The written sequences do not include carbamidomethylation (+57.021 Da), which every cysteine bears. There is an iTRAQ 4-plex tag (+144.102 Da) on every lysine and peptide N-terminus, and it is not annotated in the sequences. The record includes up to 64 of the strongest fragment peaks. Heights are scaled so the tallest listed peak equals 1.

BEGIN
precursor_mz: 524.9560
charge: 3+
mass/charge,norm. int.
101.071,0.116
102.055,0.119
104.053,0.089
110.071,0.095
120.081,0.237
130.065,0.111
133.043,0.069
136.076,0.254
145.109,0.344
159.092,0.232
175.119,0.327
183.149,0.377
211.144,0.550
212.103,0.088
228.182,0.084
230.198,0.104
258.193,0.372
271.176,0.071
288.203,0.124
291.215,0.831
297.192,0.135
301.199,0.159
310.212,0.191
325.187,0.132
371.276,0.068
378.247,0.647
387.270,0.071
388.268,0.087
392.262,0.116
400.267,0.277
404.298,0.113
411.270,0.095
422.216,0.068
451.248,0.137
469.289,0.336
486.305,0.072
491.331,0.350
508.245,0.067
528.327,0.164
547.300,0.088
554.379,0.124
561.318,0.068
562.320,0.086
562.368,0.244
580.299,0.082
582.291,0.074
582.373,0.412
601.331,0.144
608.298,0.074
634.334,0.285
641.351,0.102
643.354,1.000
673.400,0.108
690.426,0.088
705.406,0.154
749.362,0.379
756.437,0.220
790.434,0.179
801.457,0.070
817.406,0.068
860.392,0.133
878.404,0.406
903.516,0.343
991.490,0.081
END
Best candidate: IPGGIIEDSCVLR
Match probability: 99%
Alternatives: -
Chemical formula: C65[13C]3H117N18[15N]O21S
Error: -0.1 ppm
Explained intensity: 32%
Taxon: Mus musculus
Measured neutral mass: 1571.846 Da
Assigned peaks: immonium E at 102.06, immonium C(cam) at 133.04, whole tag at 145.11, y(1) at 175.12, internal PGG at 212.10, a(1) at 230.20, b(1) at 258.19, y(2)-NH3 at 271.18, y(2) at 288.20, internal PGGI at 325.19, y(3) at 387.27, b(4) at 469.29, y(4) at 547.30, a(5) at 554.38, b(5) at 582.37, y(5) at 634.33, y(6) at 749.36, y(7)-H2O at 860.39, y(7) at 878.40, y(8) at 991.49

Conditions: The sample was taken from Mus musculus. The sample: material: sperm; itraq mix: Cmtm4 knockout and wild type. Cleavage enzyme: trypsin. The data come from Q Exactive.